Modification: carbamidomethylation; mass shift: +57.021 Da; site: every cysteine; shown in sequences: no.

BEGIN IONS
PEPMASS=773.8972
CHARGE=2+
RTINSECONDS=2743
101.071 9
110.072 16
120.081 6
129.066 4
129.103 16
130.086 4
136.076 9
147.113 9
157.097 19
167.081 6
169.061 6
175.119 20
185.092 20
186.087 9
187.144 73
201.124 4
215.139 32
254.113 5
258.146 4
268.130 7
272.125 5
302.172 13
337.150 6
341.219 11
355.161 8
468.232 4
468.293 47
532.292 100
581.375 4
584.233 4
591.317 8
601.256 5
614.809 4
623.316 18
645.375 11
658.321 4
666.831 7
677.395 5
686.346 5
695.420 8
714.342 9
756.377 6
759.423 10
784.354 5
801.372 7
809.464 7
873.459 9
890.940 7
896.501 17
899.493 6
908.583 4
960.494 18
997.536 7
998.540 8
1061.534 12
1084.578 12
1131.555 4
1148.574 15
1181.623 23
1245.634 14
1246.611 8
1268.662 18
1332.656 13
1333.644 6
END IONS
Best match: TISPSTSNNIPLM[Oxidation]R
Confidence: high, 99%
Other possibilities: -
Modifications: oxidation on M13; Calculated mass: 1545.7821 Da; Error: -1.5 ppm; Order not shown by the fragments: T1-I2, P11-M13
Fragment ions: 157.097 (internal SP-CO) | 167.081 (internal SP-H2O) | 175.119 (y1) | 185.092 (internal SP) | 187.144 (a2) | 201.124 (internal IS) | 215.139 (b2) | 254.113 (internal SPS-H2O) | 272.125 (internal SPS) | 302.172 (b3) | 468.293 (y4-CH4SO) | 532.292 (y4) | 581.375 (y5-CH4SO) | 591.317 (y11-CH4SO^2+) | 601.256 (internal PSTSNN) | 614.809 (y11-NH3^2+) | 623.316 (y11^2+) | 645.375 (y5) | 658.321 (y12-NH3^2+) | 666.831 (y12^2+) | 695.420 (y6-CH4SO) | 759.423 (y6) | 809.464 (y7-CH4SO) | 873.459 (y7) | 896.501 (y8-CH4SO) | 960.494 (y8) | 1061.534 (y9) | 1084.578 (y10-CH4SO) | 1131.555 (y10-NH3) | 1148.574 (y10) | 1181.623 (y11-CH4SO) | 1245.634 (y11) | 1268.662 (y12-CH4SO) | 1332.656 (y12)

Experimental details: Sample from Homo sapiens. Experimental condition: strain: VCaP; material: prostate cancer cell line. The digest was prepared with trypsin. The peptide ions were fragmented by HCD; the mass spectrometer was Q Exactive Plus.